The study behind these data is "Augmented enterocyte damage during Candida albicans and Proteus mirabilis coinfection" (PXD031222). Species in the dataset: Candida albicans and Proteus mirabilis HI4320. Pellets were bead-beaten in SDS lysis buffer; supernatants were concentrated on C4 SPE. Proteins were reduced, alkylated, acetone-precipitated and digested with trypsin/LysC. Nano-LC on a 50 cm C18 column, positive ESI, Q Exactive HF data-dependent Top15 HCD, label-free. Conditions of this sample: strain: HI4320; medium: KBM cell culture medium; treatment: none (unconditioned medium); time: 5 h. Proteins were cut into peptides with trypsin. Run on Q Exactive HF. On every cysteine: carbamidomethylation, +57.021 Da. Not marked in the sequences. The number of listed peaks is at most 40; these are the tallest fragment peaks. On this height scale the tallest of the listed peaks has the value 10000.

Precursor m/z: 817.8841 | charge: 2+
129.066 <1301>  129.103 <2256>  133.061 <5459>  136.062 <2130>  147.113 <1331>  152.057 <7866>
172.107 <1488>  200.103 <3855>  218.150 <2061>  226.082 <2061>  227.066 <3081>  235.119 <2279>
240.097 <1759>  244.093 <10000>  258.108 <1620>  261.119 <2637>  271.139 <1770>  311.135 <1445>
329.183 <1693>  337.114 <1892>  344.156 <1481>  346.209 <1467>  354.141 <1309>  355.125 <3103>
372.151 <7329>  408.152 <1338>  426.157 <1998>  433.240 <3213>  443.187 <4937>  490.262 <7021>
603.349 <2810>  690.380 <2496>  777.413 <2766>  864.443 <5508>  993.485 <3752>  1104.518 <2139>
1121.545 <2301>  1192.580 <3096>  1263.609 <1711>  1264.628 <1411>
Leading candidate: DQQAAQESSSLGSQAK
Confidence: 99%
Alternatives: none found
Modified residues: none; Calculated monoisotopic mass: 1633.7544 Da; Share of listed intensity explained: 77%; Bond coverage: 14 of 15; Protein: Alanine--tRNA ligase (alaS, B4EUV7); Residues: 751-766; Species: Proteus mirabilis; Neutral mass: 1633.754 Da; Residues whose order the peaks leave open: D1-Q2
Identified fragments:
- y1-H2O, 129.103
- y1, 147.113
- internal QA-CO, 172.107
- internal QA, 200.103
- y2, 218.150
- b2-H2O, 226.082
- b2-NH3, 227.066
- internal QE-H2O, 240.097
- b2, 244.093
- internal QE, 258.108
- internal QAA, 271.139
- y3-NH3, 329.183
- a3, 344.156
- y3, 346.209
- b3-H2O, 354.141
- b3-NH3, 355.125
- b3, 372.151
- b4-NH3, 426.157
- y4, 433.240
- b4, 443.187
- y5, 490.262
- y6, 603.349
- y7, 690.380
- y8, 777.413
- y9, 864.443
- y10, 993.485
- y11-NH3, 1104.518
- y11, 1121.545
- y12, 1192.580
- y13, 1263.609